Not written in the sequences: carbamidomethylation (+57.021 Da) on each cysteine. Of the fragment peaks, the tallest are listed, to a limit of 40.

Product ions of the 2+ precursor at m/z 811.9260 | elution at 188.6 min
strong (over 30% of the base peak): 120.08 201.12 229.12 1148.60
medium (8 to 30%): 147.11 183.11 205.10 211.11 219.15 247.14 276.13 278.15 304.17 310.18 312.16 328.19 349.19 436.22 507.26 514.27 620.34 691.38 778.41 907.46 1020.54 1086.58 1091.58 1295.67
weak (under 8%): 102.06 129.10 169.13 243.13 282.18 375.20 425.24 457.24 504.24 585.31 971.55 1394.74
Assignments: [(147.11, "y1+ +K"), (278.15, "y2+ +M"), (349.19, "y3+ +A"), (436.22, "y4+ +S"), (507.26, "y5+ +A"), (620.34, "y6+ +L"), (691.38, "y7+ +A"), (778.41, "y8+ +S"), (907.46, "y9+ +E"), (1020.54, "y10+ +L"), (1091.58, "y11+ +A"), (1148.60, "y12+ +G"), (1295.67, "y13+ +F"), (1394.74, "y14+ +V"), (229.12, "b2+ +EV"), (328.19, "b3+ +V"), (129.10, "y1-H2O+"), (211.11, "b2-H2O+"), (310.18, "b3-H2O+"), (457.24, "b4-H2O+"), (514.27, "b5-H2O+"), (585.31, "b6-H2O+"), (102.06, "a1+"), (201.12, "a2+"), (205.10, "FG internal"), (219.15, "VF-CO internal"), (243.13, "LE internal"), (247.14, "VF internal"), (276.13, "FGA internal"), (304.17, "VFG internal"), (375.20, "VFGA internal"), (120.08, "imm. F")]
Top candidate: EVVFGALESALASAMK (very strong, 99%)
Mods: none; Molecular formula: C72H119N17O23S; Theoretical neutral mass: 1621.8385 Da; Backbone bonds with an ion: 14 of 15; From protein: Transcription termination/antitermination protein NusA (nusA, A0ABR4RBE2); Observed mass: 1621.837 Da; Residues whose order the peaks leave open: E1-V2

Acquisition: The sample derives from Bordetella bronchiseptica. The study examines how Bordetella species cope with copper excess. Bacteria grown in Stainer-Scholte medium with or without 2 mM CuSO4 were analysed by shotgun proteomics of soluble and insoluble fractions to find copper-induced proteins. The sample: material: cells; medium: Stainer-Scholte medium. Digestion enzyme: trypsin. MS used: Q Exactive.